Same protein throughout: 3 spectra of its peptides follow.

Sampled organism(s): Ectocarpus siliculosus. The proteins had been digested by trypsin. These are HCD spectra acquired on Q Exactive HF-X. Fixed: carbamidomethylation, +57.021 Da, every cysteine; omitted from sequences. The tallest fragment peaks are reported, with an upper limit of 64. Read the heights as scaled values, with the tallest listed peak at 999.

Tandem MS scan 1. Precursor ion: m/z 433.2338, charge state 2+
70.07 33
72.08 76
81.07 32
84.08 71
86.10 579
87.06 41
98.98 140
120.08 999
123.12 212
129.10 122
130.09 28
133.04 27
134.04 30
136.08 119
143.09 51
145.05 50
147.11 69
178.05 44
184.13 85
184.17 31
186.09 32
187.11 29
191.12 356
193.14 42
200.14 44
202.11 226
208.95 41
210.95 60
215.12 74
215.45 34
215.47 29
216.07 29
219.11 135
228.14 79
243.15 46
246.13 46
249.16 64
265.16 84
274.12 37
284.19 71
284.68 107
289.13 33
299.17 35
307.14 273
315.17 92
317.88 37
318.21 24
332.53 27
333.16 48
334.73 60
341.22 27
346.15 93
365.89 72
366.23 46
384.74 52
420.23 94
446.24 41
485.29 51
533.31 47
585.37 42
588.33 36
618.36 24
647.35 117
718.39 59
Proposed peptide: FANLICK (confident)
What each peak is: 84.08 is imm. K-NH3 | 86.10 is imm. L/I | 87.06 is imm. N | 120.08 is imm. F | 129.10 is y1-H2O | 130.09 is y1-NH3 | 133.04 is imm. C(cam) | 147.11 is y1 | 186.09 is int. AN | 191.12 is a2 | 200.14 is int. NL-CO | 219.11 is b2 | 228.14 is int. NL | 274.12 is int. IC | 289.13 is y2-H2O | 299.17 is int. ANL | 307.14 is y2 | 333.16 is b3 | 341.22 is int. NLI | 420.23 is y3 | 446.24 is b4 | 533.31 is y4 | 647.35 is y5 | 718.39 is y6

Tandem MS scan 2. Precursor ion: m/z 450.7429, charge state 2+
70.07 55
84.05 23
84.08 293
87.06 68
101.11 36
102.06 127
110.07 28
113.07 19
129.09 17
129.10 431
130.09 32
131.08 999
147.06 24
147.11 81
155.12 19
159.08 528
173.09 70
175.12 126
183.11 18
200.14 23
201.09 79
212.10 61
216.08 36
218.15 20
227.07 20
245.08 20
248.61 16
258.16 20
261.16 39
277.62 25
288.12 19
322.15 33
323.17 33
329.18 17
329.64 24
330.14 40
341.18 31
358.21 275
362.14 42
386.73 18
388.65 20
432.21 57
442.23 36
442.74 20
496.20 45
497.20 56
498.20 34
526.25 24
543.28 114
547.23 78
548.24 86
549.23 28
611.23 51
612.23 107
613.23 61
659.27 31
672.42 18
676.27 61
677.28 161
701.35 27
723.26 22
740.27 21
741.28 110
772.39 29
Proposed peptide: KAEVDPNK (confident)
What each peak is: 70.07 is imm. P | 84.05 is imm. E-H2O | 84.08 is imm. K-NH3 | 87.06 is imm. N | 101.11 is a1 | 102.06 is imm. E | 129.10 is y1-H2O | 130.09 is y1-NH3 | 147.11 is y1 | 183.11 is b2-NH3 | 200.14 is b2 | 261.16 is y2 | 329.18 is b3 | 341.18 is y3-NH3 | 358.21 is y3 | 442.23 is precursor-NH3++ | 526.25 is b5-NH3 | 543.28 is b5 | 701.35 is y6 | 772.39 is y7

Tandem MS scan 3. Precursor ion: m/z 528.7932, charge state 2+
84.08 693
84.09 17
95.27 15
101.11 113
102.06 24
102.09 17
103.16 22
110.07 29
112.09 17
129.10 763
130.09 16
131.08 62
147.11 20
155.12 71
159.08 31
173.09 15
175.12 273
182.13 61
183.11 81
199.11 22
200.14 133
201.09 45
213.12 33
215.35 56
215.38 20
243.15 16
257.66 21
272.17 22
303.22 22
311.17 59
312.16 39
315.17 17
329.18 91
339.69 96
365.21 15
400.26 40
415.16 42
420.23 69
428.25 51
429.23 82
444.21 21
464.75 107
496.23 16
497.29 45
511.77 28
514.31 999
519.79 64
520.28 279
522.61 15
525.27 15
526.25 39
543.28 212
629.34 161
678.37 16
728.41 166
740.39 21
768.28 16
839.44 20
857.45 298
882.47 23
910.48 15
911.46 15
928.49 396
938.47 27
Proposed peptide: KAEVDPNKR (confident)
What each peak is: 84.08 is imm. K-NH3 | 101.11 is a1 | 102.06 is imm. E | 112.09 is imm. R-NH3 | 173.09 is int. AE-CO | 175.12 is y1 | 182.13 is b2-H2O | 183.11 is b2-NH3 | 200.14 is b2 | 201.09 is int. AE | 243.15 is int. NK | 257.66 is y4++ | 303.22 is y2 | 311.17 is b3-H2O | 312.16 is b3-NH3 | 315.17 is y5++ | 329.18 is b3 | 400.26 is a4 | 420.23 is y7-H2O++ | 428.25 is b4 | 429.23 is y7++ | 464.75 is y8++ | 497.29 is y4-NH3 | 514.31 is y4 | 519.79 is precursor-H2O++ | 520.28 is precursor-NH3++ | 525.27 is b5-H2O | 526.25 is b5-NH3 | 543.28 is b5 | 629.34 is y5 | 728.41 is y6 | 839.44 is y7-H2O | 857.45 is y7 | 882.47 is b8 | 910.48 is y8-H2O | 911.46 is y8-NH3 | 928.49 is y8

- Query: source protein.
  40S ribosomal protein S18 (Esi_0174_0006, D8LGL2).

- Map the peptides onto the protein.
  FANLICK (80-86), KAEVDPNK (87-94), KAEVDPNKR (87-95).

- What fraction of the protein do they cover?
  The sequence coverage is 16 of 192 residues, equal to 8%.